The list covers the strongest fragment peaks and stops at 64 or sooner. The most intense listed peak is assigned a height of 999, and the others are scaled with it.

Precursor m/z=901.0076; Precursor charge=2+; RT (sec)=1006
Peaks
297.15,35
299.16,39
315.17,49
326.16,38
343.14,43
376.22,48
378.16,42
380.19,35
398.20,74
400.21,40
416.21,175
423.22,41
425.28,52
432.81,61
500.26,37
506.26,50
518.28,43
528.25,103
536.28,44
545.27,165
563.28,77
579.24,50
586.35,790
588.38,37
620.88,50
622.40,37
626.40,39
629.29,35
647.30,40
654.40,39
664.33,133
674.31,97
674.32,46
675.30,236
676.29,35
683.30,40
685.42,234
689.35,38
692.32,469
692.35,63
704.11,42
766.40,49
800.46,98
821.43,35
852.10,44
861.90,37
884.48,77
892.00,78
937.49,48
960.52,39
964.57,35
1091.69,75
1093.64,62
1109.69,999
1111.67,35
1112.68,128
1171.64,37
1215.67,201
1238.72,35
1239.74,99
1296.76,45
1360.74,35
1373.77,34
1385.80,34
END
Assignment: (cam)-GSLTFEPLTLVPIQTK, 0.75
Observed mass: 1800.001 Da
Interpreted peaks:
* 297.15 = b3-H2O
* 315.17 = b3
* 376.22 = y3
* 398.20 = b4-H2O
* 416.21 = b4
* 545.27 = b5-H2O
* 563.28 = b5
* 586.35 = y5
* 664.33 = a6
* 674.32 = b6-H2O
* 685.42 = y6
* 692.32 = b6
* 800.46 = y14(2+)
* 892.00 = prec-H2O(2+)
* 1091.69 = y10-H2O
* 1109.69 = y10
* 1215.67 = b11
* 1238.72 = y11
* 1385.80 = y12

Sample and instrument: Species of origin: Mus musculus. The study asks how loss of LRRC23, a protein needed to stabilise the sperm axoneme, changes the sperm proteome. Whole sperm from Lrrc23 wild-type and knockout mice were compared by label-free proteomics, one run per genotype. Sample conditions: material: sperm; genotype: wild type; extract: urea lysate, trypsin digest. enzyme=trypsin. Instrument used: timsTOF Pro.